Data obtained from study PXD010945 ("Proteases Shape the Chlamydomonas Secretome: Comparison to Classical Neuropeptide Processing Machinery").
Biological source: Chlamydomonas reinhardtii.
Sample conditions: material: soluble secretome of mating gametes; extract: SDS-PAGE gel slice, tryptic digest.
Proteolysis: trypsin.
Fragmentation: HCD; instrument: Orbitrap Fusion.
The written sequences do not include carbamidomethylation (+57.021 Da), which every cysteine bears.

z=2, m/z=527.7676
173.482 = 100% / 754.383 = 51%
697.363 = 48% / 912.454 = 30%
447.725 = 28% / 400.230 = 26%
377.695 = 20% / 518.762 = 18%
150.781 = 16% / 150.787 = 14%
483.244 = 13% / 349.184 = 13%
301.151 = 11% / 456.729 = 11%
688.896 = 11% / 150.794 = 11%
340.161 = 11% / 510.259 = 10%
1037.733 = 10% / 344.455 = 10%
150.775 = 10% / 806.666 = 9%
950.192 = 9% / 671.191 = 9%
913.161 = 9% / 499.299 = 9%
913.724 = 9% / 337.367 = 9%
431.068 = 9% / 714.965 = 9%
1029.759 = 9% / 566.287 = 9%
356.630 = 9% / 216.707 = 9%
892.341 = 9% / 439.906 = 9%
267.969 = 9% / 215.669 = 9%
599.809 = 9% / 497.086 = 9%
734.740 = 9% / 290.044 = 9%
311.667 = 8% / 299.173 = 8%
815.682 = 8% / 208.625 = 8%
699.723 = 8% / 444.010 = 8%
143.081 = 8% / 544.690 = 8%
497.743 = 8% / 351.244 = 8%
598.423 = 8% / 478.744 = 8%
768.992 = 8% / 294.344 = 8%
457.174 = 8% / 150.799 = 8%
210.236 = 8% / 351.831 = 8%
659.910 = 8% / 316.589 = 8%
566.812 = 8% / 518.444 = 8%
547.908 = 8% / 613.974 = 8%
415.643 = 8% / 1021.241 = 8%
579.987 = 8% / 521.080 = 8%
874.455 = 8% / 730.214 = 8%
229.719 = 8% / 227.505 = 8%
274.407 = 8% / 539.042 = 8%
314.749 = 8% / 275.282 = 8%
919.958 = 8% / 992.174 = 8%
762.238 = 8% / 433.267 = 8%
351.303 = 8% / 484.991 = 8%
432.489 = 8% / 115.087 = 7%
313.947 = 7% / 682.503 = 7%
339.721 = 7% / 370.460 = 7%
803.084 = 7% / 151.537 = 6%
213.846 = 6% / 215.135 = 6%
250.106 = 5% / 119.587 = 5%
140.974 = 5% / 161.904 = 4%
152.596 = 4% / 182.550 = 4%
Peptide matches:
  AAGTGPAEAGPR, 90%
Modified residues: none; Molecular formula: C43H71N15O16; Calculated mass: 1053.5203 Da; Mass error: +0.3 ppm; Explained intensity: 27%; Cleavages seen: 4 of 11
Ion assignments: 754.383 = y8, 697.363 = y7, 912.454 = y10, 447.725 = y10-H2O++, 400.230 = y4, 377.695 = y8++, 518.762 = p-H2O++, 483.244 = y11-H2O++, 349.184 = y7++, 301.151 = b4, 456.729 = y10++, 340.161 = b5-H2O, 143.081 = b2, 115.087 = a2